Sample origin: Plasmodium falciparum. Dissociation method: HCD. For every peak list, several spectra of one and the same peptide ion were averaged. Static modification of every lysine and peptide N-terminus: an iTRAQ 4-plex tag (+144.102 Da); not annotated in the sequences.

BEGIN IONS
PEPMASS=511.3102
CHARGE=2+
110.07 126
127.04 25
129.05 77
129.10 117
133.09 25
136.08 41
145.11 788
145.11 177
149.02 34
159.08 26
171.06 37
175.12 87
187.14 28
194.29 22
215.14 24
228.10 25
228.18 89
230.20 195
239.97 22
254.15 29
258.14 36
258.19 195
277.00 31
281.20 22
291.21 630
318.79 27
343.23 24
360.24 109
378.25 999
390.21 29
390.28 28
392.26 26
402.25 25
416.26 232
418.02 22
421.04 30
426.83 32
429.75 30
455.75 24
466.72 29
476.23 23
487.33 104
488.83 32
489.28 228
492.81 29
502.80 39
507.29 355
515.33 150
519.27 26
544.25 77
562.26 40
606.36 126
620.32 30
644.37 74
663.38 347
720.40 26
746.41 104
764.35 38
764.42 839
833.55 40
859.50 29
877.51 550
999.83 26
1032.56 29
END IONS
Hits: {"ITGVESK": "almost certain, 99%"}
Modifications: only the fixed ones
Explained intensity: 70%
Order not shown by the fragments: none
Fragment matches: 291.21 -> y1, 378.25 -> y2, 507.29 -> y3, 606.36 -> y4, 663.38 -> y5, 764.42 -> y6, 258.19 -> b1, 416.26 -> b3, 515.33 -> b4, 644.37 -> b5, 360.24 -> y2-H2O, 489.28 -> y3-H2O, 746.41 -> y6-H2O, 230.20 -> a1, 487.33 -> a4, 159.08 -> internal TG, 258.14 -> internal TGV, 145.11 -> tag ion